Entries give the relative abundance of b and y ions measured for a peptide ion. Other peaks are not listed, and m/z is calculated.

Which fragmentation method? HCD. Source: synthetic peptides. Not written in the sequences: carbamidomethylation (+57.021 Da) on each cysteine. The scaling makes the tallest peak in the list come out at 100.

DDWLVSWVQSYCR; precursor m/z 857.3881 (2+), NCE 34
- 175.119 28 (y1+)
- 231.061 4 (b2+)
- 335.150 5 (y2+)
- 417.140 63 (b3+)
- 498.213 4 (y3+)
- 530.225 15 (b4+)
- 585.245 19 (y4+)
- 629.293 4 (b5+)
- 713.304 21 (y5+)
- 812.372 30 (y6+)
- 998.451 27 (y7+)
- 1085.483 100 (y8+)
- 1184.552 55 (y9+)
- 1297.636 16 (y10+)

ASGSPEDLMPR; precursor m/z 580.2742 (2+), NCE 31
- 159.076 31 (b2+)
- 175.119 10 (y1+)
- 216.098 7 (b3+)
- 272.172 21 (y2+)
- 303.130 15 (b4+)
- 400.183 1 (b5+)
- 403.212 12 (y3+)
- 429.213 63 (y7++)
- 472.729 4 (y8++)
- 501.240 4 (y9++)
- 516.296 21 (y4+)
- 529.225 1 (b6+)
- 631.323 26 (y5+)
- 644.252 1 (b7+)
- 760.366 14 (y6+)
- 857.419 100 (y7+)
- 944.451 6 (y8+)
- 985.430 1 (b10+)
- 1001.472 20 (y9+)
- 1088.504 3 (y10+)

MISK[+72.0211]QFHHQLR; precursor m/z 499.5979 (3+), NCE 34
- 175.119 23 (y1+)
- 245.132 10 (b2+)
- 277.164 5 (y4++)
- 288.203 14 (y2+)
- 345.693 8 (y5++)
- 416.262 27 (y3+)
- 419.228 4 (y6++)
- 483.257 6 (y7++)
- 553.320 69 (y4+)
- 583.315 20 (y8++)
- 626.831 100 (y9++)
- 683.373 24 (y10++)
- 690.379 50 (y5+)
- 837.448 43 (y6+)
- 965.506 40 (y7+)
- 1165.623 3 (y8+)
- 1252.655 2 (y9+)

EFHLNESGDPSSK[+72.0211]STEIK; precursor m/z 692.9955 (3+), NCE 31
- 147.113 25 (y1+)
- 260.197 25 (y2+)
- 277.118 1 (b2+)
- 321.156 1 (b5++)
- 385.677 1 (b6++)
- 389.239 7 (y3+)
- 414.177 30 (b3+)
- 429.193 3 (b7++)
- 432.737 5 (y7++)
- 476.253 2 (y8++)
- 490.287 9 (y4+)
- 515.217 4 (b9++)
- 524.780 100 (y9++)
- 527.261 16 (b4+)
- 563.744 1 (b10++)
- 577.319 30 (y5+)
- 582.293 4 (y10++)
- 607.260 3 (b11++)
- 641.304 11 (b5+)
- 750.834 1 (b13++)
- 770.347 16 (b6+)
- 777.435 17 (y6+)
- 832.405 1 (y15++)
- 857.379 7 (b7+)
- 864.467 39 (y7+)
- 914.400 6 (b8+)
- 951.499 38 (y8+)
- 965.937 1 (b17++)
- 1029.427 57 (b9+)
- 1048.552 34 (y9+)
- 1163.579 1 (y10+)
- 1213.512 1 (b11+)
- 1220.600 1 (y11+)
- 1300.544 1 (b12+)
- 1307.633 1 (y12+)
- 1817.782 1 (b16+)